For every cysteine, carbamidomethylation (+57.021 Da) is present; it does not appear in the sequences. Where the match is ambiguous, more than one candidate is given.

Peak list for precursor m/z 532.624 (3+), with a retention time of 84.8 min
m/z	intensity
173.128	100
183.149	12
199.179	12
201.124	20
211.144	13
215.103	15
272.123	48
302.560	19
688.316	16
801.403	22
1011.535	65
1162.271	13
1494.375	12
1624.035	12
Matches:
1) TVDVGIPILSMHSAR	fairly confident
Chemical formula: C69H118N20O21S; Calculated mass: 1594.8501 Da; Cleavages seen: 4 of 14; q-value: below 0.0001; Measured neutral mass: 1594.850 Da; Order not fixed by the main ion series: T1-V2, D3-I6, P7-I8, S10-R15
Explained peaks: 688.32 y6 | 801.40 y7 | 1011.54 y9 | 201.12 b2 | 173.13 a2 | 183.15 int(IP-CO) | 211.14 int(IP) | 215.10 int(VD) | 272.12 int(DVG)

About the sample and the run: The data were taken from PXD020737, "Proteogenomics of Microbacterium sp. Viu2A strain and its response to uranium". Sample origin: Microbacterium sp. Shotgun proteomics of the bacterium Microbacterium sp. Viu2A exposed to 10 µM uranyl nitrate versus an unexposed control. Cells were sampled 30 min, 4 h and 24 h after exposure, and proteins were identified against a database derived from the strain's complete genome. Recorded for this sample: strain: Viu2A. Digestion protease: trypsin. Analysis was carried out on Q Exactive HF.